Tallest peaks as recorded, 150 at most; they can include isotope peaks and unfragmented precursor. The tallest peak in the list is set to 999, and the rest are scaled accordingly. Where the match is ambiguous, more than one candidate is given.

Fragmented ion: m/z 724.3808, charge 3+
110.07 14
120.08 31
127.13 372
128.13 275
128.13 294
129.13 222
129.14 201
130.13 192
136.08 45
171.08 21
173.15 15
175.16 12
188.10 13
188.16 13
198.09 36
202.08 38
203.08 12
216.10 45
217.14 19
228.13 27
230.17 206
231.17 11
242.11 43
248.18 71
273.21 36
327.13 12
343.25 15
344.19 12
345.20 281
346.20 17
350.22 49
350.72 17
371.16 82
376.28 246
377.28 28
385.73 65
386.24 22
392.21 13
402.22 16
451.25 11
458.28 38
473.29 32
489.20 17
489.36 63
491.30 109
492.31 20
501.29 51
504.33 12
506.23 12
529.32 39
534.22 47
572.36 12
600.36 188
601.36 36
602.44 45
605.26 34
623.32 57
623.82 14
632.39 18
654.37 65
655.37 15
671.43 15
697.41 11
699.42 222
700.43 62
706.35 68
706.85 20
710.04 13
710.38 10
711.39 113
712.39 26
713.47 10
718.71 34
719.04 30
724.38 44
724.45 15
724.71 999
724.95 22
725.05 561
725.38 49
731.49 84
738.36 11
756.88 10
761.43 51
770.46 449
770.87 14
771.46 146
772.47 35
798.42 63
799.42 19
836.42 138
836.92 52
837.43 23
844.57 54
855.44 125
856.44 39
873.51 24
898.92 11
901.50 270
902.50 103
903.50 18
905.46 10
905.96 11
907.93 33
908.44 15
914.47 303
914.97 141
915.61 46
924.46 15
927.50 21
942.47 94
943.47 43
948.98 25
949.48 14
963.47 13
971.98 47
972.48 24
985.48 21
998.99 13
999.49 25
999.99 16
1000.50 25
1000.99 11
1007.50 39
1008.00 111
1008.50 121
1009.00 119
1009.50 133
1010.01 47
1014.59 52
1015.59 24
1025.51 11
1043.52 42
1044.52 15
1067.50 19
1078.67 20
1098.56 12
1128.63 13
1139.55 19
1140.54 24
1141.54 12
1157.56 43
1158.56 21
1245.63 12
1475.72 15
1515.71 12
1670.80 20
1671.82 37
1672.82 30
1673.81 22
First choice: (tmt)-NGVPVTEFLSDEQQK(tmt) with a sodium ion in place of a proton (+21.982 Da) (unlocalised)
Assignment confidence: 0.90
Neutral mass: 2170.121 Da
Fragment matches:
tag reporter 127.13
y14^2+ 914.47
tag reporter 128.13
tag reporter 128.13
y1 376.28
tag reporter 129.13
whole tag 230.17
tag reporter 129.14
tag reporter 130.13
y14^2+ M+1 914.97
y12^2+ 836.42
y8^2+ 623.32
y12^2+ M+1 836.92
precursor^3+ 724.38
precursor-17^3+ 718.71
F immonium 120.08
precursor-17^3+ M+1 719.04
y1 M+1 377.28
y12^2+ M+2 837.43
y6 985.48
y3 632.39
y10 1475.72
y8^2+ M+1 623.82
y4^2+ 392.21
y7 1098.56
y8 1245.63
y2 504.33
y10^2+ 738.36
y14-18^2+ M+1 905.96
whole tag M+1 231.17
y14-18^2+ 905.46

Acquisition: Organism of origin: Chryseobacterium sp. P567. A doxycycline-degrading bacterium, Chryseobacterium sp. WX1, was studied to understand the molecular basis of doxycycline degradation. Cells were grown in triplicate in degradation medium with or without doxycycline (50 mg/L) for 24 h, and proteomes were compared by TMT-labelled quantitative proteomics, with the pooled TMT sample fractionated into 14 runs. Sample details: strain: WX1; material: cells; time: 24 h; medium: doxycycline degradation medium. The protein sample was treated with trypsin for digestion. The fragmentation method was HCD, and the measurements were made on Orbitrap Exploris 480.